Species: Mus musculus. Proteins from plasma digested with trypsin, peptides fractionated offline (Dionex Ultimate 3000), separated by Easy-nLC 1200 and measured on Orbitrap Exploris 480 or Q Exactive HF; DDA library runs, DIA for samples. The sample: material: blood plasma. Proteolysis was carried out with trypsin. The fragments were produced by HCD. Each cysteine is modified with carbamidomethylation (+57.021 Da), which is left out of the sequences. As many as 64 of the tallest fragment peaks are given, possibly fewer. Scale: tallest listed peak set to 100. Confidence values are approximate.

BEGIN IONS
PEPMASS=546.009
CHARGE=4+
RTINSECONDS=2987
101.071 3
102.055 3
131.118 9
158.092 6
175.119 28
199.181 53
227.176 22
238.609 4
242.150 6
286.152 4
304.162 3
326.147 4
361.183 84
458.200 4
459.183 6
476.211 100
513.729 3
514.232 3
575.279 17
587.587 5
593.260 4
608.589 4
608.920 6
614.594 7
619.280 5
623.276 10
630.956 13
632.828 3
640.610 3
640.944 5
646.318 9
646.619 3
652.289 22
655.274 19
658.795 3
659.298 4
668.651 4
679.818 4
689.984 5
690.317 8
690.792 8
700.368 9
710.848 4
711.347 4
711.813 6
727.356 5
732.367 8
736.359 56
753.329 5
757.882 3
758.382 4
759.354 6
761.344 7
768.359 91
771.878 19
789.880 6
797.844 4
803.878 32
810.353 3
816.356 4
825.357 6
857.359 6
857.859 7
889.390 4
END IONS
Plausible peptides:
1. IILQGSPVVQM[Oxidation]AEDAVDGER, carrying a calcium ion in place of two protons (+37.947 Da) at an undetermined site	35%
Measured neutral mass: 2180.007 Da
Assignments: 175.119 y1; 304.162 y2; 361.183 y3; 476.211 y4; 238.609 y4^2; 575.279 y5; 646.318 y6; 761.344 y7; 857.359 y16^2; 227.176 b2; 158.092 y1-NH3; 286.152 y2-H2O; 458.200 y4-H2O; 459.183 y4-NH3; 825.357 y16-CH4SO^2; 199.181 a2; 242.150 LQ internal; 101.071 immonium Q; 102.055 immonium E; 857.859 y16^2 13C